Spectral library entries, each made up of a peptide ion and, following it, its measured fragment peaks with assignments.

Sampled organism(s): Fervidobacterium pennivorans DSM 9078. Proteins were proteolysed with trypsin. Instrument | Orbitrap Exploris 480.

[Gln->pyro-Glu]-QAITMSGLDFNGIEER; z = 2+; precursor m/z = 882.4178
129.102	220	?
175.119	196	y1
226.537	999	?
226.570	900	?
226.590	257	?
244.166	587	?
256.144	278	?
258.429	177	?
284.140	190	?
379.198	809	b4-H2O
397.206	787	b4
433.206	193	y3
510.236	232	b5-H2O
569.325	218	?
717.362	263	y6
864.422	417	y7
903.949	184	?
979.453	635	y8
1149.550	496	y10
1236.595	750	y11
Confidence: very strong